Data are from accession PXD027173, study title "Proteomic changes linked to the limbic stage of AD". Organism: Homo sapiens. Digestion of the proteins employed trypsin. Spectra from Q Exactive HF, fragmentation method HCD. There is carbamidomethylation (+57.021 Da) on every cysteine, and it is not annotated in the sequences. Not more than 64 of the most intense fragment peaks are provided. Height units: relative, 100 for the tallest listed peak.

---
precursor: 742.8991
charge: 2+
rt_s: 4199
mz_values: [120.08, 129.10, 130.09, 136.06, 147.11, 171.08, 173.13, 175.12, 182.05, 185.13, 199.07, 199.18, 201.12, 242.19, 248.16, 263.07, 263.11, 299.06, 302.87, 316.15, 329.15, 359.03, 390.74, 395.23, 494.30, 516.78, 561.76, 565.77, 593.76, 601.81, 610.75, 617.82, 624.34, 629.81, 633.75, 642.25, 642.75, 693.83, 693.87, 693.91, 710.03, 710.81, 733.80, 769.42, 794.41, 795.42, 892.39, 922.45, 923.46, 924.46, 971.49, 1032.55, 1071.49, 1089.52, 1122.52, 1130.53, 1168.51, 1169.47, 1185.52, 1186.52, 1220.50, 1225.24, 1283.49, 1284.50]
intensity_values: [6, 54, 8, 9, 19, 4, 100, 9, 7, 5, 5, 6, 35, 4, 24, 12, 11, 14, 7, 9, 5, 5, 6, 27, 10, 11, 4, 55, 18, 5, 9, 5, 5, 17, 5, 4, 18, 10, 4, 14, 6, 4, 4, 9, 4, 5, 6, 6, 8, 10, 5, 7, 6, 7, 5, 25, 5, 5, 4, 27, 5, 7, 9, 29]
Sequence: ILKPPS(ph)PISEAPR (confidence 0.70)
Precursor neutral mass: 1483.784 Da
Peak annotations: 175.12 y1 | 769.42 y7 | 1130.53 y10 | 565.77 y10++ | 629.81 y11++ | 1032.55 y10-H3PO4 | 516.78 y10-H3PO4++ | 795.42 b7-H2O | 199.18 a2 | 693.91 p-H3PO4++